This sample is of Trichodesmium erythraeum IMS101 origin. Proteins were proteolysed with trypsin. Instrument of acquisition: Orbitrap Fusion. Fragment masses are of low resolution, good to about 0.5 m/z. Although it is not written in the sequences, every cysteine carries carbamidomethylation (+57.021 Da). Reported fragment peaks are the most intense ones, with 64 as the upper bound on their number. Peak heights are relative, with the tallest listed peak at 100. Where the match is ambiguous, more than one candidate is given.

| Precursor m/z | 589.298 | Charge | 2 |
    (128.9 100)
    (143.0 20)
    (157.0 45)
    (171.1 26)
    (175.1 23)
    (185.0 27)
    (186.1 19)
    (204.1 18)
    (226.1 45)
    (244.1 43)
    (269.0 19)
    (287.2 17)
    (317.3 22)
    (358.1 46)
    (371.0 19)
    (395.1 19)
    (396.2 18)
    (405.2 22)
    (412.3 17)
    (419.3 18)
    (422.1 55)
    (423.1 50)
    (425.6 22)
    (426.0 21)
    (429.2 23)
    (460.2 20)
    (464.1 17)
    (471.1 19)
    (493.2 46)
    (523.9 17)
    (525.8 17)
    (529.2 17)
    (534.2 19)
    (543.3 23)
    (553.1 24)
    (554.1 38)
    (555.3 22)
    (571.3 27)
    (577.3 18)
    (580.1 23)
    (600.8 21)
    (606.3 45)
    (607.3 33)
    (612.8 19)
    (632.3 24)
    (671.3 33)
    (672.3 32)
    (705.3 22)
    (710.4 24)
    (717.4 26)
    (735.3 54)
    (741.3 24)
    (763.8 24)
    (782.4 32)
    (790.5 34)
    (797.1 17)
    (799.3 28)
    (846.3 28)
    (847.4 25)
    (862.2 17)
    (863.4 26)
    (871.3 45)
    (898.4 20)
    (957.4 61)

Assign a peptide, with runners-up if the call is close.
GVSAQELAGM[+15.9949]AK, probability 99%

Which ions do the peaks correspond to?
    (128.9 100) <a2 or y1-H2O>
    (143.0 20) <unassigned>
    (157.0 45) <b2>
    (171.1 26) <unassigned>
    (175.1 23) <unassigned>
    (185.0 27) <unassigned>
    (186.1 19) <unassigned>
    (204.1 18) <unassigned>
    (226.1 45) <b3-H2O>
    (244.1 43) <b3>
    (269.0 19) <unassigned>
    (287.2 17) <a4>
    (317.3 22) <unassigned>
    (358.1 46) <unassigned>
    (371.0 19) <unassigned>
    (395.1 19) <unassigned>
    (396.2 18) <unassigned>
    (405.2 22) <unassigned>
    (412.3 17) <unassigned>
    (419.3 18) <unassigned>
    (422.1 55) <y4>
    (423.1 50) <unassigned>
    (425.6 22) <unassigned>
    (426.0 21) <unassigned>
    (429.2 23) <unassigned>
    (460.2 20) <unassigned>
    (464.1 17) <unassigned>
    (471.1 19) <unassigned>
    (493.2 46) <y5>
    (523.9 17) <unassigned>
    (525.8 17) <unassigned>
    (529.2 17) <unassigned>
    (534.2 19) <unassigned>
    (543.3 23) <unassigned>
    (553.1 24) <unassigned>
    (554.1 38) <unassigned>
    (555.3 22) <unassigned>
    (571.3 27) <unassigned>
    (577.3 18) <unassigned>
    (580.1 23) <parent-H2O++>
    (600.8 21) <unassigned>
    (606.3 45) <y6>
    (607.3 33) <unassigned>
    (612.8 19) <unassigned>
    (632.3 24) <unassigned>
    (671.3 33) <unassigned>
    (672.3 32) <unassigned>
    (705.3 22) <unassigned>
    (710.4 24) <unassigned>
    (717.4 26) <unassigned>
    (735.3 54) <y7>
    (741.3 24) <unassigned>
    (763.8 24) <unassigned>
    (782.4 32) <unassigned>
    (790.5 34) <unassigned>
    (797.1 17) <unassigned>
    (799.3 28) <unassigned>
    (846.3 28) <unassigned>
    (847.4 25) <unassigned>
    (862.2 17) <unassigned>
    (863.4 26) <y8>
    (871.3 45) <unassigned>
    (898.4 20) <unassigned>
    (957.4 61) <unassigned>

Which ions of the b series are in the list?
b2 and b3.